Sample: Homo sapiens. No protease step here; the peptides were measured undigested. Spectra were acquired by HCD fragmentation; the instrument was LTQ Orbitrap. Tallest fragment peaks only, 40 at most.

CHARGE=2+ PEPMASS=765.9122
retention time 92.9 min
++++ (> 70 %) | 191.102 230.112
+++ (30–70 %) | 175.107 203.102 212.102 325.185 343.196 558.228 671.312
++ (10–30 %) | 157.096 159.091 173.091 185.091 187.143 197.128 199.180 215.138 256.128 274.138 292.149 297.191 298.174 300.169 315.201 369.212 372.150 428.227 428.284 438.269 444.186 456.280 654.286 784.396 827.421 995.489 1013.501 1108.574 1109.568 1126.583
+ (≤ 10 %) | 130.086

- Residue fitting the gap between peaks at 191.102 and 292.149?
  Between the peaks lies a gap of 101.047, matching threonine (T), for which the residue mass is 101.048.

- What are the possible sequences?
  GATLINEQWLLTTA (99%)

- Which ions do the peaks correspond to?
  - 191.10: y2
- 292.15: y3
- 230.11: b3
- 343.20: b4
- 456.28: b5
- 827.42: b8
- 1013.50: b9
- 1126.58: b10
- 173.09: y2-H2O
- 274.14: y3-H2O
- 212.10: b3-H2O
- 325.19: b4-H2O
- 438.27: b5-H2O
- 995.49: b9-H2O
- 1108.57: b10-H2O
- 1109.57: b10-NH3
- 315.20: a4
- 428.28: a5
- 175.11: int TT-CO
- 185.09: int TT-H2O
- 187.14: int TL-CO
- 197.13: int TL-H2O
- 203.10: int TT
- 215.14: int TL
- 300.17: int WL
- 372.15: int NEQ
- 428.23: int QWL
- 444.19: int EQW
- 558.23: int NEQW
- 159.09: imm(W)

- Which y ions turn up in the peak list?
  y2 and y3.

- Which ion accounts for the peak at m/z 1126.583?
  That peak, m/z 1126.583, is b10: the first 10 residues (GATLINEQWL), charge 1+.

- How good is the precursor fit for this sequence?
  That is an error of +0.6 ppm, since the calculated m/z is 765.9118.